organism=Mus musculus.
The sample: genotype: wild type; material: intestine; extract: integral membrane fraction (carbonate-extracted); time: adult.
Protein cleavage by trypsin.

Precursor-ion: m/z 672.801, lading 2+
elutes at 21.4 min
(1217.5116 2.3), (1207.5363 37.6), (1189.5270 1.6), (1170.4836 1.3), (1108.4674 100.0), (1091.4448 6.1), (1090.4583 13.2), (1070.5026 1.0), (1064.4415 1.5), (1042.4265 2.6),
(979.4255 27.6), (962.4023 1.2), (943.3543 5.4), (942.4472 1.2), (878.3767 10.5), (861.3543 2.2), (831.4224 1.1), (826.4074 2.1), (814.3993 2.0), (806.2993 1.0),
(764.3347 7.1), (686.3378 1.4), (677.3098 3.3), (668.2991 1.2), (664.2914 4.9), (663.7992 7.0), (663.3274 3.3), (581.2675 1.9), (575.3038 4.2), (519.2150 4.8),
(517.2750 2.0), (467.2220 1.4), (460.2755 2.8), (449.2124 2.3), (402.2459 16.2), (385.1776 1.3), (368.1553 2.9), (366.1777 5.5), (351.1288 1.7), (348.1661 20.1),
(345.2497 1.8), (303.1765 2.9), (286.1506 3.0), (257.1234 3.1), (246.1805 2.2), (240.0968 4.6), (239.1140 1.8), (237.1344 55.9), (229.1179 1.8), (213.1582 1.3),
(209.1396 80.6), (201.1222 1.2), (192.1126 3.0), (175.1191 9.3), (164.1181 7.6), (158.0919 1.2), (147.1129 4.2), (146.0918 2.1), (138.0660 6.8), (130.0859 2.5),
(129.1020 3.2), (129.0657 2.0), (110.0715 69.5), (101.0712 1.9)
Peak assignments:
- y1, 175.1191
- y2, 303.1765
- y3, 402.2459
- y4, 517.2750
- y5, 677.3098
- y6, 764.3347
- y7, 878.3767
- y8, 979.4255
- y9, 1108.4674
- y10, 1207.5363
- b2, 237.1344
- b3, 366.1777
- b4, 467.2220
- b5, 581.2675
- b6, 668.2991
- b8, 943.3543
- b9, 1042.4265
- b10, 1170.4836
- y1-NH3, 158.0919
- y2-NH3, 286.1506
- y7-NH3, 861.3543
- y8-NH3, 962.4023
- y9-H2O, 1090.4583
- y9-NH3, 1091.4448
- y10-H2O, 1189.5270
- b3-H2O, 348.1661
- b4-H2O, 449.2124
- a2, 209.1396
- p-H2O(2+), 663.7992
- p-NH3(2+), 664.2914
- int(VE-CO), 201.1222
- int(VE), 229.1179
- imm Q, 101.0712
- imm H, 110.0715
Putative peptide: HVETNSC[Carbamidomethyl]DVQR [99%]
Elemental formula: C52H85N19O21S; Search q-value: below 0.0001; From protein: Villin-1 (Vil1, Q62468); Protein positions: 128-138; Taxon: Mus musculus; Stretches of unproven order: none